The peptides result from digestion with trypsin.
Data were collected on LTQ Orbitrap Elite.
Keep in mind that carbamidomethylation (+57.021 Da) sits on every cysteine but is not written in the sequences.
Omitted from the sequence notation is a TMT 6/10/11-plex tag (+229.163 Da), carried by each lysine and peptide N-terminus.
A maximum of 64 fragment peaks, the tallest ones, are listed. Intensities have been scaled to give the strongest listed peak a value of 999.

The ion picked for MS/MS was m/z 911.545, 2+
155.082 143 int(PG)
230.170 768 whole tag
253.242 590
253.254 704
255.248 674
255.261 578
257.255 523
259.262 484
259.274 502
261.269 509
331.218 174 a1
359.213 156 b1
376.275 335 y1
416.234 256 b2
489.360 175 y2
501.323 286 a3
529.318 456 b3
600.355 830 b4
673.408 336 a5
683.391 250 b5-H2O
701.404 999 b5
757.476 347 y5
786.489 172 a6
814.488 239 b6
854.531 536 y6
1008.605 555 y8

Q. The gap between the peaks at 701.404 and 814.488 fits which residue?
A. Gap 113.084: leucine or isoleucine (L/I), residue mass 113.084.

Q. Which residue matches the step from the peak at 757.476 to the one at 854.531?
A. A gap of 97.055 fits proline (P), residue mass 97.053.

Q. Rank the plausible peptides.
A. EGLATIPGPPGNIK
Confidence in the match: 99%
Close rivals: n/a

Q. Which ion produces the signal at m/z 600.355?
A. The peak at m/z 600.355 is the ion b4, which here means the first 4 residues (EGLA), charge 1+.

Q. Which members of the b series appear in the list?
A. b1, b2, b3, b4, b5 and b6.